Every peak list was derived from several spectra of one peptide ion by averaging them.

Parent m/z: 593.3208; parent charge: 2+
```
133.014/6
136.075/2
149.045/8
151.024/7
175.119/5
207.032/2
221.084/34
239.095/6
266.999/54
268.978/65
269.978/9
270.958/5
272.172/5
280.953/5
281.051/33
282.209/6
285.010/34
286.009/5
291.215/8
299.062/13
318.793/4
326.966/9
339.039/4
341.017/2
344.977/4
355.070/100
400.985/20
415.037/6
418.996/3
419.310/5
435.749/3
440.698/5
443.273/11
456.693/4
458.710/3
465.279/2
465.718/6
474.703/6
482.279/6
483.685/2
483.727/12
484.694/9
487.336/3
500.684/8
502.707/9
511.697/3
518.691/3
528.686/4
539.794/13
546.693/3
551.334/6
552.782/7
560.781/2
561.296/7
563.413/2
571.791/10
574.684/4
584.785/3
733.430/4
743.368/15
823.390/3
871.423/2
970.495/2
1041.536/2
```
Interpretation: [iTRAQ4plex]-AVQPTSGEPR
How sure: probable, 90%
Mods: an iTRAQ 4-plex tag on the N-terminus
Elemental formula: C47[13C]3H84N15[15N]O17
Intensity explained: 6%
Order not fixed by the main ion series: P4-E8
Labelled peaks:
```
133.014/6 none
136.075/2 none
149.045/8 none
151.024/7 none
175.119/5 y1
207.032/2 none
221.084/34 none
239.095/6 none
266.999/54 none
268.978/65 none
269.978/9 none
270.958/5 none
272.172/5 y2
280.953/5 none
281.051/33 none
282.209/6 none
285.010/34 none
286.009/5 none
291.215/8 none
299.062/13 none
318.793/4 none
326.966/9 none
339.039/4 none
341.017/2 none
344.977/4 none
355.070/100 none
400.985/20 none
415.037/6 none
418.996/3 none
419.310/5 none
435.749/3 none
440.698/5 none
443.273/11 b3
456.693/4 none
458.710/3 none
465.279/2 none
465.718/6 none
474.703/6 none
482.279/6 none
483.685/2 none
483.727/12 none
484.694/9 none
487.336/3 none
500.684/8 none
502.707/9 none
511.697/3 none
518.691/3 none
528.686/4 none
539.794/13 none
546.693/3 none
551.334/6 none
552.782/7 none
560.781/2 none
561.296/7 none
563.413/2 none
571.791/10 none
574.684/4 none
584.785/3 none
733.430/4 none
743.368/15 y7
823.390/3 none
871.423/2 y8
970.495/2 y9
1041.536/2 none
```

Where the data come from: Sample: Plasmodium falciparum. Dissociation method: HCD.